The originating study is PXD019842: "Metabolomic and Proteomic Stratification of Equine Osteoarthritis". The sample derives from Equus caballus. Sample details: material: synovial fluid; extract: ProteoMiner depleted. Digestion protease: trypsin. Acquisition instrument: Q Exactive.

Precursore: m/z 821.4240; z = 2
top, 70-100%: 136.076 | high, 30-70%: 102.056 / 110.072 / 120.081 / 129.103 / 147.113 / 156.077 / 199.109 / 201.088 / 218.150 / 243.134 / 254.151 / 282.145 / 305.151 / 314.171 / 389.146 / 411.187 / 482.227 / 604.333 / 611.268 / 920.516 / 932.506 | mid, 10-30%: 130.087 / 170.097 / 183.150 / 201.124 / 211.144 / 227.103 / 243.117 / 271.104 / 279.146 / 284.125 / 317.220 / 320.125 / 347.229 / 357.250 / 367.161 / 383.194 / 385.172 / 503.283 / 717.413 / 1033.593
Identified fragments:
y1 147.113
b3 282.145
Imm-E 102.056
y1-18 129.103
y9 932.506
a3 254.151
b4 411.187
b5 482.227
internal-LEA 314.171
y6 604.333
b6 611.268
y2 218.150
y1-17 130.087
y2-17 201.124
y3 317.220
y7 717.413
y5 503.283
a4 383.194
Best candidate: [Gln->pyro-Glu]-QGLEAEVSQLTGEVAK 99%
Chemical formula: C70H116N18O27
Calculated monoisotopic mass: 1640.8257 Da
Error: +4.7 ppm
Bond coverage: 11 of 15
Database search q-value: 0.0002
Protein match: Protein diaphanous homolog 1 (DIAPH1, F6Y6I7)
Organism: Equus caballus
Measured neutral mass: 1640.833 Da
Order not shown by the fragments: Q1-L3, S8-Q9, G12-E13